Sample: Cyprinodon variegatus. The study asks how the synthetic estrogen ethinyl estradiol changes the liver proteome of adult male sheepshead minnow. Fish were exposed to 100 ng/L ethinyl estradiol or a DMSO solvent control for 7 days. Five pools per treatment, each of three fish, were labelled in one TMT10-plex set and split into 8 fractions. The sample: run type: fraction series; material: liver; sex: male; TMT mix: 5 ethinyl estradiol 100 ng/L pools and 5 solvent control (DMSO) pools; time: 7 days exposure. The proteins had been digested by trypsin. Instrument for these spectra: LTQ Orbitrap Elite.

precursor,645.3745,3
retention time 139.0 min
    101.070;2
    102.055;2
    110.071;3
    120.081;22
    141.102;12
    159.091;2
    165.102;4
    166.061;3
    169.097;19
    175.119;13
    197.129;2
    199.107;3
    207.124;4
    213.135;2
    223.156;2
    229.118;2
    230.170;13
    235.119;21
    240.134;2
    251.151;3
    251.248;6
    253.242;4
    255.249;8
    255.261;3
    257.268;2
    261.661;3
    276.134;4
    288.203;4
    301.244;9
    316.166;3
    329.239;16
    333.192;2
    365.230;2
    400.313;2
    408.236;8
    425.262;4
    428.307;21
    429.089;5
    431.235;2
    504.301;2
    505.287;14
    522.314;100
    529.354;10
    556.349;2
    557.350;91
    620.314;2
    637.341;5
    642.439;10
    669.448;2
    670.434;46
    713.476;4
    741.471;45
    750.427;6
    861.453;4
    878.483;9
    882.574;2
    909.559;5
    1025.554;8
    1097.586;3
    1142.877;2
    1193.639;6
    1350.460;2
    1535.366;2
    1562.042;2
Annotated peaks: 101.070 -> Q immonium, 102.055 -> E immonium, 110.071 -> H immonium, 120.081 -> F immonium, 141.102 -> int AP-CO, 169.097 -> int AP, 175.119 -> y1, 207.124 -> int PH-CO, 213.135 -> y3 2+, 223.156 -> int HL-CO, 229.118 -> int VE, 230.170 -> tag ion, 235.119 -> int PH, 240.134 -> int APA, 251.151 -> int HL, 261.661 -> y4 2+, 276.134 -> int FQ, 288.203 -> y2, 301.244 -> a1, 316.166 -> int PAF, 329.239 -> b1, 400.313 -> a2, 408.236 -> y3-NH3, 425.262 -> y3, 428.307 -> b2, 431.235 -> y7-NH3 2+, 504.301 -> y4-H2O, 505.287 -> y4-NH3, 522.314 -> y4, 529.354 -> a3, 557.350 -> b3, 620.314 -> y5-NH3, 637.341 -> y5, 642.439 -> a4, 670.434 -> b4, 713.476 -> a5, 741.471 -> b5, 750.427 -> y6, 861.453 -> y7-NH3, 878.483 -> y7, 909.559 -> b7, 1025.554 -> y8, 1193.639 -> y10
Shortlist:
1) [TMT6plex]-VVEIAPAFQLDPHLR (99%)
Molecular formula: C87[13C]4H145N22[15N]O23 | Calculated mass: 1933.0988 Da | Error: +1.5 ppm | Matched intensity: 90% | Backbone bonds with an ion: 13 of 14 | Observed mass: 1933.102 Da